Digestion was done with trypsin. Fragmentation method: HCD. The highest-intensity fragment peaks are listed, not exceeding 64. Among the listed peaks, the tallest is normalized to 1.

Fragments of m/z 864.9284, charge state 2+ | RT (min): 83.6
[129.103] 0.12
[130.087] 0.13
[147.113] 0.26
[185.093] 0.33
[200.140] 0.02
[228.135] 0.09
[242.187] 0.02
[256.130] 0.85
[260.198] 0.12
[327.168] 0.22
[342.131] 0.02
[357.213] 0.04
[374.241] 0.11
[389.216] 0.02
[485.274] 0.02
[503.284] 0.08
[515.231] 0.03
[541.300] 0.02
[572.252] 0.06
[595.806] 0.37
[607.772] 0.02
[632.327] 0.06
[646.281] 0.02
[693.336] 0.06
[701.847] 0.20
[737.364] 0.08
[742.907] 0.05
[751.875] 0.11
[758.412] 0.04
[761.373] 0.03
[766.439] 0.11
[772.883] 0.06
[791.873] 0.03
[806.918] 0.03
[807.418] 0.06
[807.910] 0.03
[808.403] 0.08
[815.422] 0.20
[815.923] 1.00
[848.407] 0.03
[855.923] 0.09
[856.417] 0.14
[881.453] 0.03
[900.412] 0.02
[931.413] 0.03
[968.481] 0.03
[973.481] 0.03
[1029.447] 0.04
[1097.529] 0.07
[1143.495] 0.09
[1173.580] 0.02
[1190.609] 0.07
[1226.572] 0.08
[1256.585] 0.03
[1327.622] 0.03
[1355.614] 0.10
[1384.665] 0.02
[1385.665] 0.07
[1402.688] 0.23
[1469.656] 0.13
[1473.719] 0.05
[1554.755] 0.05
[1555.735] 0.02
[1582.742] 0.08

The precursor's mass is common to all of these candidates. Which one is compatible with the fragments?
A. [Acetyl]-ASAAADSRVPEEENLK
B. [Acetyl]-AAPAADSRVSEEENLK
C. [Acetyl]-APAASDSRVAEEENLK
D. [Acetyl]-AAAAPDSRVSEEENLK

Select D ([Acetyl]-AAAAPDSRVSEEENLK). Matched ions (b and y): 14 for A, 20 for B, 14 for C and 26 for D.

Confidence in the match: high
Explained peaks:
ion	m/z
y1-H2O	129.103
y1-NH3	130.087
y1	147.113
b2	185.093
a3	228.135
y2-H2O	242.187
b3	256.130
y2	260.198
b4	327.168
y3-NH3	357.213
y3	374.241
y4-H2O	485.274
y4	503.284
y10^2+	595.806
y5	632.327
y12-NH3^2+	693.336
y12^2+	701.847
y13^2+	737.364
y6	761.373
y14^2+	772.883
b15^2+	791.873
y15^2+	808.403
y7	848.407
precursor-H2O^2+	855.923
precursor-NH3^2+	856.417
b9	881.453
b10	968.481
b11	1097.529
y10-NH3	1173.580
y10	1190.609
b12	1226.572
a13	1327.622
b13	1355.614
y12-H2O	1384.665
y12-NH3	1385.665
y12	1402.688
b14	1469.656
y13	1473.719
a15	1554.755
b15	1582.742